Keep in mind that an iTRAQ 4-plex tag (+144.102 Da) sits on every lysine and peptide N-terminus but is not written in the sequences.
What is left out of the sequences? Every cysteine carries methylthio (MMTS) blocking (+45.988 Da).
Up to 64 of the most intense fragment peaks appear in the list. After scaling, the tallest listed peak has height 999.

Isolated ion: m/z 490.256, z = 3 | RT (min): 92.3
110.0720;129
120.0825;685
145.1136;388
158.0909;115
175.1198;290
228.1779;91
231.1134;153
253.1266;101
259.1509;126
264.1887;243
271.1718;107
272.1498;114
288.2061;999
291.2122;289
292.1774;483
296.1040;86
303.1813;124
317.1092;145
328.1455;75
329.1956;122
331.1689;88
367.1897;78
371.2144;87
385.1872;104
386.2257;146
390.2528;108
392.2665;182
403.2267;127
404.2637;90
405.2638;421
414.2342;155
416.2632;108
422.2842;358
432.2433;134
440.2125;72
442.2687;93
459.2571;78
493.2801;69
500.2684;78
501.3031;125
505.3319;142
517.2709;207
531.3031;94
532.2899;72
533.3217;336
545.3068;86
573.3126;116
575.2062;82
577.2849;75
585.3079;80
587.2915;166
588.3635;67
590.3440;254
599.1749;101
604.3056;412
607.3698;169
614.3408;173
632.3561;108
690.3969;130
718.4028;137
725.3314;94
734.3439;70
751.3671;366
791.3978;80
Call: FLQGQFSNDLR (99%)
Modifications: only the fixed ones; Molecular formula: C63[13C]3H101N18[15N]O19; Matched intensity: 50%; Backbone bonds with an ion: 10 of 10; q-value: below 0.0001; Stretches of unproven order: none
Peak assignments: 288.2061 y2; 120.0825 imm(F); 292.1774 b1; 405.2638 b2; 604.3056 y5; 751.3671 y6; 533.3217 b3; 175.1198 y1; 590.3440 b4; 517.2709 y4; 317.1092 internal SND; 505.3319 a3; 718.4028 b5; 403.2267 y3; 573.3126 b4-NH3; 158.0909 y1-NH3; 271.1718 y2-NH3; 367.1897 y6-H2O^2; 440.2125 y7^2; 734.3439 y6-NH3

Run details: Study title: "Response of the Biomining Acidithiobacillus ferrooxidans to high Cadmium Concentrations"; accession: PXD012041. Derived from Acidithiobacillus ferrooxidans ATCC 53993. The enzyme used for digestion was trypsin. Tandem mass spectra were obtained on TripleTOF 5600.